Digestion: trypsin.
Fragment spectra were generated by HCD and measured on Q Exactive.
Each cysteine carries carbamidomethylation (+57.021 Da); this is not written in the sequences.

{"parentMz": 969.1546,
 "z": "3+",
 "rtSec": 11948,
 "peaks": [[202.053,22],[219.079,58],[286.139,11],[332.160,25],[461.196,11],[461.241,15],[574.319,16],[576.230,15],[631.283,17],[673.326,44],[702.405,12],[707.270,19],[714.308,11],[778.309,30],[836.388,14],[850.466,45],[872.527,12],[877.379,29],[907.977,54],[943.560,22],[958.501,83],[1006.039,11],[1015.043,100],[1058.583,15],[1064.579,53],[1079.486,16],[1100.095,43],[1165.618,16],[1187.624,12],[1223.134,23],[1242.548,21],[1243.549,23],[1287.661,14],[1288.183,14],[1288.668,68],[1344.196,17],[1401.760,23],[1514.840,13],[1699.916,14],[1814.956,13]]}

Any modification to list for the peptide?
Yes, this peptide has oxidation on M2 and deamidation on N11.

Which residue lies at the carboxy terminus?
K, that is, lysine.

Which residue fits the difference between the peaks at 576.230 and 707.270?
That is a gap of 131.040, so it matches methionine (M) (residue mass 131.040).

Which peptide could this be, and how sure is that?
AM[Oxidation]LEDMAVLTN[Deamidated]GQLITEDAGLKLENAK (0.99)

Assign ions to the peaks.
461.241: y4
574.319: y5
702.405: y6
872.527: y8
943.560: y9
1058.583: y10
1187.624: y11
1288.668: y12
1401.760: y13
1514.840: y14
1699.916: y16
850.466: y16^2+
1814.956: y17
907.977: y17^2+
958.501: y18^2+
1015.043: y19^2+
1064.579: y20^2+
1100.095: y21^2+
1165.618: y22^2+
1344.196: y25^2+
219.079: b2
332.160: b3
576.230: b5
707.270: b6
778.309: b7
877.379: b8
1223.134: b23^2+
1006.039: y19-H2O^2+
714.308: b7-CH4SO